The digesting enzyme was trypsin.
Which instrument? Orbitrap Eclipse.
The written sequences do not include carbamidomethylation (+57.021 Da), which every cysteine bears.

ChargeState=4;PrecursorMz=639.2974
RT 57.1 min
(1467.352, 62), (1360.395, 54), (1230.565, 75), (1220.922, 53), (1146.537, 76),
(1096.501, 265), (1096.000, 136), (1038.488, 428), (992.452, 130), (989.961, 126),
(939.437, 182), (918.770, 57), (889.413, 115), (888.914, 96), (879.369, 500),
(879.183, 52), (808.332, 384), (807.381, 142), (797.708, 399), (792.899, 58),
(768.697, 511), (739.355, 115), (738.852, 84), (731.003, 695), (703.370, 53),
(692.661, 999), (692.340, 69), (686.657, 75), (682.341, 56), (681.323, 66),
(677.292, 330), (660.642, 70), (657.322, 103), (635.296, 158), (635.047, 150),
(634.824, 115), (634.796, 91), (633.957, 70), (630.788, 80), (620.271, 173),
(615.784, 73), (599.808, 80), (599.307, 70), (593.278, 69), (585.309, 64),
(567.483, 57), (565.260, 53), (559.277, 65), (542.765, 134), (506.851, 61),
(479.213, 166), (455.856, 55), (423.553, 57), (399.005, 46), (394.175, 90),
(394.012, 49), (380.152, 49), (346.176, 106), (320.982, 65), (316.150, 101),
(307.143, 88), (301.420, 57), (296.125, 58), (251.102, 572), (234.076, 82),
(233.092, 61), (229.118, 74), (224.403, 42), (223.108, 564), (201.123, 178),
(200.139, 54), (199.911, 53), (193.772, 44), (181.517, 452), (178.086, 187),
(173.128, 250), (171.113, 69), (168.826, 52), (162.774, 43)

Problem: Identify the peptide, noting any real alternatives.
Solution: YSIDPTTYHFVTHLAMGPESCK (99%)

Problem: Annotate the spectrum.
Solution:
y18 3+ 692.661
y19 3+ 731.003
b2 251.102
a2 223.108
y20 3+ 768.697
y8 879.369
y18 2+ 1038.488
y21 3+ 797.708
y7 808.332
y6 677.292
y19 2+ 13C 1096.501
internal-SI-CO 173.128
internal-SI 201.123
y5 620.271
b4 479.213
parent-NH3 4+ 13C 635.296
parent-NH3 4+ 635.047
y14 2+ 807.381
y19 2+ 1096.000
y9 992.452
y17 2+ 989.961
y15 2+ 13C 889.413
y13 2+ 13C 739.355
b3-H2O 346.176
internal-SID 316.150
y15 2+ 888.914
parent-H2O 4+ 634.796
y3 394.175
y2 307.143
y13 2+ 738.852
y11 1230.565
internal-ID 229.118
y11 2+ 615.784
b14 3+ 559.277
b2-H2O 233.092
y10 2+ 565.260

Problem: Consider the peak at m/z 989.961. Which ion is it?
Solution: m/z 989.961 = y17 2+; the last 17 residues (TTYHFVTHLAMGPESCK), charge 2+.

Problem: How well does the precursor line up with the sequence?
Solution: Against the calculated m/z of 639.2990, the error is -2.5 ppm.

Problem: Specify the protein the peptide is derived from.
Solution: Mastigoneme-like protein (Q8LRM7), residues 1271 to 1292; it is shared, with other genes numbering 1.

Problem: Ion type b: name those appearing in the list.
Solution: b2, b4 and b14.